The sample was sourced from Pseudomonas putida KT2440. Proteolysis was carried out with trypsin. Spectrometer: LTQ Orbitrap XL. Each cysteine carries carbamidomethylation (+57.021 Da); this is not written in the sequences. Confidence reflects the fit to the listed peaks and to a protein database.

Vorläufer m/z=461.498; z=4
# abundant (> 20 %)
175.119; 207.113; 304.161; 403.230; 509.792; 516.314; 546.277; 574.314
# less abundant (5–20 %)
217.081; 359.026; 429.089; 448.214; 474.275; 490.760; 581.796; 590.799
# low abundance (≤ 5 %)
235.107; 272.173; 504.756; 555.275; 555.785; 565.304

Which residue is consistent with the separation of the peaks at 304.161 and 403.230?
gap=99.069; residue=valine (V); residue mass=99.068

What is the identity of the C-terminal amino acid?
Residue: arginine (R).

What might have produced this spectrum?
TDLDKGAHGITAFIVER
Match confidence: 0.99

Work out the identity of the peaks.
175.119,y1
217.081,b2
304.161,y2
403.230,y3
448.214,b9^2
504.756,b10^2
516.314,y4
546.277,b11-18^2
555.275,b11^2
581.796,b12-18^2
590.799,b12^2

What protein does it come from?
Isovaleryl-CoA dehydrogenase, mitochondrial (ivd, Q88FM5), residues 177 to 193.

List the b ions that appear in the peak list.
b2, b9, b10, b11 and b12.